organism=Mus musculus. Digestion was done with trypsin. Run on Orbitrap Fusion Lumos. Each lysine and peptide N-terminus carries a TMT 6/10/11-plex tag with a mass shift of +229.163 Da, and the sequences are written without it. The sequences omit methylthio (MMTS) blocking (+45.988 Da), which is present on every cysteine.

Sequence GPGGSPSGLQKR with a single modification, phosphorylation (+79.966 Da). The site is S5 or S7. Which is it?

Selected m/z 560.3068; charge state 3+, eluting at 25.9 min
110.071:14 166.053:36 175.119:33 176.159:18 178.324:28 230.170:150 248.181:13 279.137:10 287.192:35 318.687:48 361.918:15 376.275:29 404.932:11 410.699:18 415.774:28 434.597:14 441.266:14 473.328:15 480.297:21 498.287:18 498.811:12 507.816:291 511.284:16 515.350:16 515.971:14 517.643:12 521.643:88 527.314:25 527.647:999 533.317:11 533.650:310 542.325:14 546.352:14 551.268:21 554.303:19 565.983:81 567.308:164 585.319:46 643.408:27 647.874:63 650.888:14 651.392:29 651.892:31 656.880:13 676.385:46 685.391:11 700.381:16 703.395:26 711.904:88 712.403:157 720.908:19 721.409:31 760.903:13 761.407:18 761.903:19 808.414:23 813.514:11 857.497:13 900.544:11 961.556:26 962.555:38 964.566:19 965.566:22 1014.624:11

With the modification at S5, the peptide reads GPGGS[+79.9663]PSGLQKR. S5, not S7, is consistent with y7^2 at 507.816 and y7 at 1014.624.

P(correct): 0.95
Peaks accounted for: y1 +R at 175.12 | y5^2 at 415.77 | y7 +PS at 1014.62 | y7^2 at 507.82 | b1 +G at 287.19 | b3 +PG at 441.27 | b4 +G at 498.29 | y2-17 at 515.35 | y3-17 at 643.41 | y5-17 at 813.51 | y6-17 at 900.54 | y7-18^2 at 498.81 | y8-98^2 at 542.33 | y11-98^2 at 647.87 | b5-98 at 567.31 | b8-98 at 808.41 | prec-98^3 at 527.65 | prec-18^3 at 554.30 | intact tag at 230.17